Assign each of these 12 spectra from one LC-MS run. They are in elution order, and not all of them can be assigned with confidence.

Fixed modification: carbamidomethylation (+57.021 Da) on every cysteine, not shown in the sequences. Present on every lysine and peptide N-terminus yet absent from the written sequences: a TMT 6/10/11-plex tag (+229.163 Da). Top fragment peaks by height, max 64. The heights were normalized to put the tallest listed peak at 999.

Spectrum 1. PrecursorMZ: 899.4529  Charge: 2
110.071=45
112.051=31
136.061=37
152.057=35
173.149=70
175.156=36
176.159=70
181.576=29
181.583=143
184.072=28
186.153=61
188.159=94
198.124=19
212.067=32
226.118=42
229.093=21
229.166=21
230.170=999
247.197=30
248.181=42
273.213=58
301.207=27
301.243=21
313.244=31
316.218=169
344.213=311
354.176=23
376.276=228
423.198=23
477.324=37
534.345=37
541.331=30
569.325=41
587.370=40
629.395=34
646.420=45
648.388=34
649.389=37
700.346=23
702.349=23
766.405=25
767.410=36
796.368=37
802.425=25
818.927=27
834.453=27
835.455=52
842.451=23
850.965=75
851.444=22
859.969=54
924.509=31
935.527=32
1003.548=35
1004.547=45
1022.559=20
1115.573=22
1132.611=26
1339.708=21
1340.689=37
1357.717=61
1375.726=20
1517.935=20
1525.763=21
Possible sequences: {"NPQQS[Phospho]VGENGTK via the M+1 peak": "high, 99%"}
Monoisotopic mass: 1795.8871 Da | Species: Plasmodium falciparum
Fragment annotation: 230.170: intact tag, 344.213: b(1), 376.276: y(1), 316.218: a(1), 835.455: y(6)+i, 569.325: b(3), 534.345: y(3), 477.324: y(2), 649.389: y(4)+i, 767.410: b(5)-H3PO4+i, 648.388: y(4), 541.331: a(3), 834.453: y(6), 766.405: b(5)-H3PO4, 354.176: int PQQ

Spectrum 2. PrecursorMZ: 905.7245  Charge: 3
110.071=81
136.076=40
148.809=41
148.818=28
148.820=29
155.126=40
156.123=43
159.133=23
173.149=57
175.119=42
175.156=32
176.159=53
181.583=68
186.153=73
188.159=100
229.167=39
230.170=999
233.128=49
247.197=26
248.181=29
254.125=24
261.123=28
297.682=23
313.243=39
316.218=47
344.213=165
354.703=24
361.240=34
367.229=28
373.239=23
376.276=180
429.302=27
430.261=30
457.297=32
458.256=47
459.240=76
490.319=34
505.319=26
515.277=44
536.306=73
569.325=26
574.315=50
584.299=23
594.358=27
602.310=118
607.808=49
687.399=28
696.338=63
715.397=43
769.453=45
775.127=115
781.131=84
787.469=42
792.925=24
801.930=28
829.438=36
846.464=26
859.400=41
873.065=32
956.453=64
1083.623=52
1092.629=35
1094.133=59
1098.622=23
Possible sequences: {"NNGSINRNDSECS[Phospho]PYCCK via the M+2 peak": "fairly high, 85%", "NNGSINRNDS[Phospho]ECSPYCCK via the M+2 peak": "very low, 15%"}
Monoisotopic mass: 2712.1497 Da | Species: Plasmodium falciparum
Fragment annotation for the first candidate: 230.170: intact tag, 376.276: y(1), 344.213: b(1), 602.310: b(4), 536.306: y(2), 956.453: y(5), 696.338: y(3), 574.315: a(4), 607.808: b(9)²⁺, 316.218: a(1), 458.256: b(2), 515.277: b(3), 715.397: b(5), 859.400: y(4), 136.076: Y immonium, 829.438: b(6), 430.261: a(2), 687.399: a(5), 584.299: b(4)-H2O

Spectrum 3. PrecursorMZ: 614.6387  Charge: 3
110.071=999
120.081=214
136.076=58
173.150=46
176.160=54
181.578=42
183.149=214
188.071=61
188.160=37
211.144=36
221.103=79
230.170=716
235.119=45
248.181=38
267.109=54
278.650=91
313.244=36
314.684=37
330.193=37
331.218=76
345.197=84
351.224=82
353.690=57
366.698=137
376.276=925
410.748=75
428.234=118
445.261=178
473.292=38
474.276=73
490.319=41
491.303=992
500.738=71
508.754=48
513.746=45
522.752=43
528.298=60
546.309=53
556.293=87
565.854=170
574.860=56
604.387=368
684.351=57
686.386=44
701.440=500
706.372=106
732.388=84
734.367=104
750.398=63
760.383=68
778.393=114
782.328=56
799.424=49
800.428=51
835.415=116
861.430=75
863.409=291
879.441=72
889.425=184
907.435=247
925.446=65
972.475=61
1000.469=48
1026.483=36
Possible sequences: {"DT[Phospho]QQFINGHDK via the M+1 peak": "high, 99%"}
Monoisotopic mass: 1839.8922 Da | Species: Plasmodium falciparum
Fragment annotation: 110.071: H immonium, 491.303: y(2), 376.276: y(1), 230.170: intact tag, 120.081: F immonium, 428.234: b(2)-H3PO4, 556.293: b(3)-H3PO4, 345.197: b(1), 474.276: y(2)-NH3, 684.351: b(4)-H3PO4, 782.328: b(4), 800.428: y(5)+i, 799.424: y(5), 473.292: y(2)-H2O, 314.684: y(3)²⁺

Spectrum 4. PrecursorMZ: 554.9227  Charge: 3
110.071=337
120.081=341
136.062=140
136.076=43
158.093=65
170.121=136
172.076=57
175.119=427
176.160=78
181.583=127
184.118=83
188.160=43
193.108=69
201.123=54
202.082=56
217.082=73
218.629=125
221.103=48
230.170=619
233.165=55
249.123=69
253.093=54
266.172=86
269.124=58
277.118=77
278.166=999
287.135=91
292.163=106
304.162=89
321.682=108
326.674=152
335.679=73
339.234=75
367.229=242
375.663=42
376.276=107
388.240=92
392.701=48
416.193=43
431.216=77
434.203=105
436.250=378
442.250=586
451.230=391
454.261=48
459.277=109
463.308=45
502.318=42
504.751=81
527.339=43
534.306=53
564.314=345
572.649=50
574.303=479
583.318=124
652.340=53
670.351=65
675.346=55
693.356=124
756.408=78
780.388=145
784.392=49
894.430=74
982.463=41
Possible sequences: {"HS[Phospho]FSNSEIFER via the M+1 peak": "fairly high, 95%"}
Monoisotopic mass: 1660.7449 Da | Species: Plasmodium falciparum
Fragment annotation: 230.170: intact tag, 175.119: y(1), 451.230: y(3), 436.250: b(2)-H3PO4, 564.314: y(4), 120.081: F immonium, 110.071: H immonium, 367.229: b(1), 780.388: y(6), 218.629: b(2)-H3PO4²⁺, 583.318: b(3)-H3PO4, 693.356: y(5), 292.163: b(3)-H3PO4²⁺, 434.203: y(3)-NH3, 287.135: y(2)-NH3, 304.162: y(2), 184.118: b(1)²⁺, 277.118: int FE, 339.234: a(1), 894.430: y(7), 335.679: b(4)-H3PO4²⁺, 217.082: int SE, 249.123: int FE-CO, 158.093: y(1)-NH3, 670.351: b(4)-H3PO4, 202.082: int SN, 675.346: y(5)-H2O, 784.392: b(5)-H3PO4, 392.701: b(5)-H3PO4²⁺, 375.663: b(4)-H2O²⁺

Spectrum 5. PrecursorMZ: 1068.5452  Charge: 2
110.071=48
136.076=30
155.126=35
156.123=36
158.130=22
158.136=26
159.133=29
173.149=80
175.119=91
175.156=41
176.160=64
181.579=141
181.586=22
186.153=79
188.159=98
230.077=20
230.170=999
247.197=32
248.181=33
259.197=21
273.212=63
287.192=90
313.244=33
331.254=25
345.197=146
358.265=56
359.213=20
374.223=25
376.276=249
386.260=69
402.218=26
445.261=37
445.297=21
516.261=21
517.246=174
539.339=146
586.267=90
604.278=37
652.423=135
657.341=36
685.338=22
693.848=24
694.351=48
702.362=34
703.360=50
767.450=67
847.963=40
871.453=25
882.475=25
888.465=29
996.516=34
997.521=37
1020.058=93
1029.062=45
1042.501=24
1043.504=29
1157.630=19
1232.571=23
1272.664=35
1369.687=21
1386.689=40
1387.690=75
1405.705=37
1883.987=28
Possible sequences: {"N[Deamidated]GDS[Phospho]VKNDDIYK": "fairly high, 90%"}
Monoisotopic mass: 2135.0756 Da | Species: Plasmodium falciparum
Fragment annotation: 230.170: intact tag, 376.276: y(1), 517.246: b(3), 345.197: b(1), 539.339: y(2), 652.423: y(3), 586.267: b(4)-H3PO4, 767.450: y(4), 358.265: y(1)-H2O, 1386.689: b(9)-H3PO4, 997.521: y(6)+i, 702.362: int KNDD, 996.516: y(6), 136.076: Y immonium, 402.218: b(2), 882.475: y(5), 374.223: a(2), 693.848: b(9)-H3PO4²⁺, 685.338: b(5)-H3PO4

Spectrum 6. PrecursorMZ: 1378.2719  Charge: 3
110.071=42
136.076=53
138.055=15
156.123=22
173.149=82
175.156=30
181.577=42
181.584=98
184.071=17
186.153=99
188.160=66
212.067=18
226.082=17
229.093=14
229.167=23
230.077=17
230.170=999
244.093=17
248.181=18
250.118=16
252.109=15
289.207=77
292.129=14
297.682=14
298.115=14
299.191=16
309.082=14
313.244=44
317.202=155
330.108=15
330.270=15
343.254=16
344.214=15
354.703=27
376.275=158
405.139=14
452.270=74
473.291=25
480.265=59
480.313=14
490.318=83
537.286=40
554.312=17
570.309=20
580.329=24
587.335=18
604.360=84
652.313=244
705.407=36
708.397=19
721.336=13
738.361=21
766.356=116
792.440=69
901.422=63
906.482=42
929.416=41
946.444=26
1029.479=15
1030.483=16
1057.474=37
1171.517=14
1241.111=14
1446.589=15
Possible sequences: {"SYGDNYQNCNVS[Phospho]EKNENINS[Phospho]NYNSTNNK via the M+1 peak": "low, 40%", "SYGDNYQNCNVSEKNENINS[Phospho]NY[Phospho]NSTNNK via the M+1 peak": "very low, 35%", "SYGDNYQNCNVS[Phospho]EKNENINSNY[Phospho]NSTNNK via the M+1 peak": "very low, 15%", "SYGDNYQNCN[Deamidated]VS[Phospho]EKNENINS[Phospho]NYNSTNNK": "very low, 5%"}
Species: Plasmodium falciparum
Fragment annotation for the first candidate: 230.170: intact tag, 652.313: b(4), 376.275: y(1), 317.202: b(1), 766.356: b(5), 604.360: y(3), 490.318: y(2), 289.207: a(1), 452.270: a(2), 792.440: y(5), 901.422: a(6), 480.265: b(2), 136.076: Y immonium, 906.482: y(6), 929.416: b(6), 537.286: b(3), 1057.474: b(7), 705.407: y(4), 473.291: y(2)-NH3, 738.361: a(5), 587.335: y(3)-NH3, 1030.483: a(7)+i, 1029.479: a(7), 1171.517: b(8)

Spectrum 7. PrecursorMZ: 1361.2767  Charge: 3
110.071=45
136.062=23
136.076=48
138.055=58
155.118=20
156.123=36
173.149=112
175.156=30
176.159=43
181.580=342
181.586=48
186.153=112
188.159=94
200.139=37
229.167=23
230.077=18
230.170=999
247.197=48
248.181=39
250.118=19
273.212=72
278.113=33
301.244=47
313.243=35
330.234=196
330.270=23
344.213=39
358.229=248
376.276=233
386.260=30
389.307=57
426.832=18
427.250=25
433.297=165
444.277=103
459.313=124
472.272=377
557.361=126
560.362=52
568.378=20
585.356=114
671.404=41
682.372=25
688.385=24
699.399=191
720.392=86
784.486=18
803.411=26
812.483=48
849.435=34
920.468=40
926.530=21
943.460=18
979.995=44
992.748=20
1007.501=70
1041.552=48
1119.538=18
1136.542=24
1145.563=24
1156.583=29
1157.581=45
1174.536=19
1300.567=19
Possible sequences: {"QNINLNDDNTKDDASNYNY[Phospho]EESAECTM[Oxidation]K via the M+2 peak": "very low, 30%", "QNINLNDDNTKDDASNY[Phospho]NYEESAECTM[Oxidation]K via the M+2 peak": "very low, 20%", "QNINLNDDNTKDDASNYNYEES[Phospho]AECTM[Oxidation]K via the M+2 peak": "very low, 15%", "QNINLNDDNTKDDASNYNYEESAECT[Phospho]M[Oxidation]K via the M+2 peak": "very low, 10%"}
Fragment annotation for the first candidate: 230.170: intact tag, 472.272: b(2), 358.229: b(1), 376.276: y(1), 330.234: a(1), 699.399: b(4), 557.361: a(3), 459.313: y(2)-CH4SO, 585.356: b(3), 444.277: a(2), 720.392: y(4)-CH4SO, 1007.501: y(7)-CH4SO, 560.362: y(3)-CH4SO, 136.076: Y immonium, 812.483: b(5), 1041.552: b(7), 1157.581: b(8)+i, 979.995: b(13)²⁺, 671.404: a(4), 920.468: y(6)-CH4SO, 849.435: y(5)-CH4SO, 1156.583: b(8), 682.372: b(4)-NH3, 1136.542: y(8)-CH4SO, 688.385: int DNTK, 926.530: b(6), 784.486: a(5)

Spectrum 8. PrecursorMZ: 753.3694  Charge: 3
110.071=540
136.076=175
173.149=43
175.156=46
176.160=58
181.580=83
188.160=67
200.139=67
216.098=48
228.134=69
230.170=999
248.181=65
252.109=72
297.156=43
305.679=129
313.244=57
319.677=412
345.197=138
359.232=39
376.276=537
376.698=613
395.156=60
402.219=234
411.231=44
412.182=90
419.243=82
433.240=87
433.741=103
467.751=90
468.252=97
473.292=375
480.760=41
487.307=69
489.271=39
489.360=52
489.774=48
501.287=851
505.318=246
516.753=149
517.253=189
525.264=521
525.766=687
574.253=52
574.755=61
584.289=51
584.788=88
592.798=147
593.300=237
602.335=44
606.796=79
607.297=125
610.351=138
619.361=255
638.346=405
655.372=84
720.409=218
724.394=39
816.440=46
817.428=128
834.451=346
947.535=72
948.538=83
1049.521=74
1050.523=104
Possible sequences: {"DGVHNIS[Phospho]DYINTNEK via the M+1 peak": "high, 99%"}
Monoisotopic mass: 2256.0829 Da | Species: Plasmodium falciparum
Fragment annotation: 230.170: intact tag, 501.287: b(3), 525.766: b(8)-H3PO4²⁺+i, 376.698: b(5)²⁺, 110.071: H immonium, 376.276: y(1), 525.264: b(8)-H3PO4²⁺, 319.677: b(4)²⁺, 638.346: b(4), 473.292: a(3), 834.451: y(5), 619.361: y(3), 505.318: y(2), 402.219: b(2), 720.409: y(4), 136.076: Y immonium, 345.197: b(1), 610.351: a(4), 817.428: y(5)-NH3, 607.297: b(9)-H3PO4²⁺+i, 1050.523: b(8)-H3PO4+i, 433.741: b(6)²⁺+i, 468.252: b(7)-H3PO4²⁺+i, 467.751: b(7)-H3PO4²⁺, 433.240: b(6)²⁺, 948.538: y(6)+i, 606.796: b(9)-H3PO4²⁺, 1049.521: b(8)-H3PO4, 947.535: y(6), 252.109: int HN, 487.307: y(2)-H2O, 228.134: int NI, 200.139: int NI-CO, 574.755: b(8)²⁺+i, 574.253: b(8)²⁺, 216.098: int NT, 816.440: y(5)-H2O, 602.335: y(3)-NH3

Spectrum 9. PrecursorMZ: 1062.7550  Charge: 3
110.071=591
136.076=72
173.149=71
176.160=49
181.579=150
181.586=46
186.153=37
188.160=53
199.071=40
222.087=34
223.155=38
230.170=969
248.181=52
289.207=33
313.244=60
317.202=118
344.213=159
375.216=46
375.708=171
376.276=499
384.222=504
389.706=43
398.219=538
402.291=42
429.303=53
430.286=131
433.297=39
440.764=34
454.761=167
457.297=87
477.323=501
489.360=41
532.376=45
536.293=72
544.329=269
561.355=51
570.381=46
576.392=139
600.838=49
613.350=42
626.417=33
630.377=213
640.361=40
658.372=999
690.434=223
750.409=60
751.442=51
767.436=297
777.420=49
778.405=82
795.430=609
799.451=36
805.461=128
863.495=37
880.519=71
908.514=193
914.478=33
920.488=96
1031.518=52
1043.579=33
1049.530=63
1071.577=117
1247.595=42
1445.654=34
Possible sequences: {"SLNNHIYCS[Phospho]M[Oxidation]S[Phospho]ES[Phospho]EEDDNVTK": "high, 98%"}
Monoisotopic mass: 3185.2415 Da | Species: Plasmodium falciparum
Fragment annotation: 658.372: b(4), 230.170: intact tag, 795.430: b(5), 110.071: H immonium, 398.219: b(5)²⁺, 477.323: y(2), 376.276: y(1), 767.436: a(5), 544.329: b(3), 690.434: y(4), 630.377: a(4), 908.514: b(6), 454.761: b(6)²⁺, 576.392: y(3), 430.286: b(2), 805.461: y(5), 317.202: b(1), 1071.577: b(7), 920.488: y(6), 778.405: b(5)-NH3, 536.293: b(7)²⁺, 136.076: Y immonium, 880.519: a(6), 1049.530: y(7), 1031.518: y(7)-H2O, 777.420: b(5)-H2O, 389.706: b(5)-NH3²⁺, 402.291: a(2), 1247.595: y(9)-H3PO4, 640.361: b(4)-H2O, 289.207: a(1), 1043.579: a(7)

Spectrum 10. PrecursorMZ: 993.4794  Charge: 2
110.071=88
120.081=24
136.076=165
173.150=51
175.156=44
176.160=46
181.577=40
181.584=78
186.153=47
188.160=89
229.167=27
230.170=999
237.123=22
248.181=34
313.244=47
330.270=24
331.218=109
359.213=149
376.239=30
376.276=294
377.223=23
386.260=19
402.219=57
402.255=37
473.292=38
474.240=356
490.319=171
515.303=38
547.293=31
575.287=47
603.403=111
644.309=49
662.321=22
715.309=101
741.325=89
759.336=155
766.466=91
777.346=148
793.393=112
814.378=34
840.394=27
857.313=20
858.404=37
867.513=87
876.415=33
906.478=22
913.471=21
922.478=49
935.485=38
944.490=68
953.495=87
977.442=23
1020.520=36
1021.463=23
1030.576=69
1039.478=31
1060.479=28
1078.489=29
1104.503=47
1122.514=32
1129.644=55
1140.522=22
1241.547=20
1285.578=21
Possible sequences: {"EDTS[Phospho]DVYTYLNK": "fairly high, 90%", "EDTSDVYT[Phospho]YLNK": "very low, 5%"}
Monoisotopic mass: 1984.9436 Da | Species: Plasmodium falciparum
Fragment annotation for the first candidate: 230.170: intact tag, 474.240: b(2), 376.276: y(1), 490.319: y(2), 136.076: Y immonium, 759.336: b(5)-H3PO4, 359.213: b(1), 603.403: y(3), 331.218: a(1), 766.466: y(4), 867.513: y(5), 1030.576: y(6), 944.490: parent-H3PO4²⁺, 1129.644: y(7), 644.309: b(4)-H3PO4, 575.287: b(3), 473.292: y(2)-NH3, 858.404: b(6)-H3PO4, 814.378: y(11)²⁺, 1122.514: b(8)-H3PO4, 547.293: a(3), 1021.463: b(7)-H3PO4, 1285.578: b(9)-H3PO4, 857.313: b(5)

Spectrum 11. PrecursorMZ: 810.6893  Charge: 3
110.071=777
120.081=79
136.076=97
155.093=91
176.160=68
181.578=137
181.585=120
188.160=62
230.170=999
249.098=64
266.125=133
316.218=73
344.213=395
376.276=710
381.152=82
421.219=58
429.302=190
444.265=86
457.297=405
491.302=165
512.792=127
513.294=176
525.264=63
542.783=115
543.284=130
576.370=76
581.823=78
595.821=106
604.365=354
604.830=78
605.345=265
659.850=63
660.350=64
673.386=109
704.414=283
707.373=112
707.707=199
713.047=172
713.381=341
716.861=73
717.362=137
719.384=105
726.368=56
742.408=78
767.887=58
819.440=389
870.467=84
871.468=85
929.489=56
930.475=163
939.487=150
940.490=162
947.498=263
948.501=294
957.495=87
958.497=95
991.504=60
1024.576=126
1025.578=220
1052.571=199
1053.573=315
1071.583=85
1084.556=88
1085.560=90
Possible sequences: {"NLFS[Phospho]S[Phospho]QS[Phospho]IHQDVNDK": "fairly high, 95%"}
Monoisotopic mass: 2429.0472 Da | Species: Plasmodium falciparum
Fragment annotation: 230.170: intact tag, 110.071: H immonium, 376.276: y(1), 457.297: b(2), 344.213: b(1), 819.440: y(5), 604.365: b(3), 948.501: y(6)+i, 704.414: y(4), 605.345: y(3), 947.498: y(6), 429.302: a(2), 491.302: y(2), 930.475: y(6)-NH3, 266.125: int HQ, 543.284: y(7)²⁺+i, 542.783: y(7)²⁺, 673.386: b(4)-H3PO4, 1085.560: y(7)+i, 1084.556: y(7), 381.152: int HQD, 120.081: F immonium, 576.370: a(3), 316.218: a(1), 929.489: y(6)-H2O

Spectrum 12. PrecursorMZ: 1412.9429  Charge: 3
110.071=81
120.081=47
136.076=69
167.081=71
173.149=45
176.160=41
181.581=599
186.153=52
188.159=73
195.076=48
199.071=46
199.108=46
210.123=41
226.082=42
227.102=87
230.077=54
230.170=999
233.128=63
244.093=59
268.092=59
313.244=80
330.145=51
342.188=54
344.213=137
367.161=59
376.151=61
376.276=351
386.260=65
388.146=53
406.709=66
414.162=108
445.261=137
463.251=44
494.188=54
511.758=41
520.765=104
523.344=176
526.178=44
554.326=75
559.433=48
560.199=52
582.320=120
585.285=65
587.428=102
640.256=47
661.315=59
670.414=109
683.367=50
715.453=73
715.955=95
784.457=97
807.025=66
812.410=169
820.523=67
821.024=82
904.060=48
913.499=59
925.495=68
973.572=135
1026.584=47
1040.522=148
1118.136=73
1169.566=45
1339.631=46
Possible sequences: {"NTHTELDETS[Phospho]IQNNLDS[Phospho]PYDDDSESLENFFK via the M+1 peak": "very low, 25%", "NTHTELDETSIQNNLDS[Phospho]PYDDDS[Phospho]ESLENFFK via the M+1 peak": "very low, 15%", "NTHTELDET[Phospho]SIQNNLDS[Phospho]PYDDDSESLENFFK via the M+1 peak": "very low, 10%", "NTHTELDETSIQNNLDS[Phospho]PYDDDSES[Phospho]LENFFK via the M+1 peak": "very low, 10%"}
Fragment annotation for the first candidate: 230.170: intact tag, 376.276: y(1), 523.344: y(2), 812.410: b(5), 1040.522: b(7), 445.261: b(2), 344.213: b(1), 582.320: b(3), 670.414: y(3), 520.765: b(7)²⁺, 784.457: y(4), 110.071: H immonium, 554.326: a(3), 136.076: Y immonium, 925.495: b(6), 406.709: b(5)²⁺, 585.285: b(8)²⁺, 376.151: int PYD, 913.499: y(5), 342.188: b(4)²⁺, 683.367: b(4), 1026.584: y(6), 120.081: F immonium, 1339.631: b(10)-H3PO4, 1169.566: b(8), 463.251: b(6)²⁺, 511.758: b(7)-H2O²⁺

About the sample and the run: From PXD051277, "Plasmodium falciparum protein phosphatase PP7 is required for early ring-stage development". Sampled organism(s): Plasmodium falciparum 3D7. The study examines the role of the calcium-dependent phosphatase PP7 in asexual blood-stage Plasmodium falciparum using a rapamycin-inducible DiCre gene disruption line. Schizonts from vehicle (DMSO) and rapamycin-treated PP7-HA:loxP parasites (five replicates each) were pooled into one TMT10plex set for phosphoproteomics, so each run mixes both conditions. Recorded for this sample: strain: 3D7 DiCre PP7-HA:loxP; material: schizonts (saponin-lysed parasite pellet); medium: RPMI 1640 with Albumax II in human erythrocytes; extract: SMOAC phosphopeptide enrichment, basic reversed-phase fractionation; tmt channels: vehicle (DMSO) vs rapamycin-induced PP7 disruption, 5 each; fraction: fraction 4. Protease for the digest: trypsin. MS instrument: Orbitrap Eclipse | fragmentation: HCD.